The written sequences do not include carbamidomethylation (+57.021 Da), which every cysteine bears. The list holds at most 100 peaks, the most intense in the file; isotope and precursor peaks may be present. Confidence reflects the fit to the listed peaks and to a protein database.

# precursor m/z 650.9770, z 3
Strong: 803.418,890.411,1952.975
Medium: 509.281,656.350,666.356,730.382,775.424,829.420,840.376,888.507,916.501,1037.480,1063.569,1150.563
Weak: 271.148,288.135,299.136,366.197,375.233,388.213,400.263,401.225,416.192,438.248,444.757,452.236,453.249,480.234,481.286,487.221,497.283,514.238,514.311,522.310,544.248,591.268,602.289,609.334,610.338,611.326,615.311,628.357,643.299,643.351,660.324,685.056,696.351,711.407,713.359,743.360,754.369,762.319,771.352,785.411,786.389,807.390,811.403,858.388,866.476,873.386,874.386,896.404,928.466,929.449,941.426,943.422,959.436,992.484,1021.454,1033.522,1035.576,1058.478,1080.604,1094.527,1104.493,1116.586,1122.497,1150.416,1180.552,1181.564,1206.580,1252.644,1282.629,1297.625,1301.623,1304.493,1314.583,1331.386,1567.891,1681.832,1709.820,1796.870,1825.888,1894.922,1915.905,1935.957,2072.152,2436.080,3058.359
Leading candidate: HVGWYQSTYYGSFVTR [99%]
Mods: none; Elemental formula: C92H123N23O25; Mass error: +1.6 ppm; Matched intensity: 15%; Bonds covered: 9 of 15; From protein: Eukaryotic translation initiation factor 3 subunit H (Eif3h, Q91WK2); Location: 116-131; Precursor neutral mass: 1949.909 Da; Termini: one end was not made by the enzyme
Assigned peaks: 375.233 [y3]; 480.234 [b4]; 609.334 [y5]; 643.299 [b5]; 666.356 [y6]; 743.360 [a6]; 771.352 [b6]; 811.403 [y7-H2O]; 829.420 [y7]; 840.376 [b7-H2O]; 858.388 [b7]; 941.426 [b8-H2O]; 959.436 [b8]; 992.484 [y8]; 1104.493 [b9-H2O]; 1122.497 [b9]; 1180.552 [y10]; 1181.564 [y10+i]

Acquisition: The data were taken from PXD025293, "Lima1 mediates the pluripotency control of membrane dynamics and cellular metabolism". The sample under study is from Mus musculus. Experimental condition: treatment: proximity-dependent biotinylation of Lima1 interactors; extract: anti-biotin antibody enrichment of biotinylated peptides. Proteins were digested with trypsin. Spectrometer: timsTOF Pro. Fragment peaks have been charge-reduced to 1+ wherever their charge could be determined.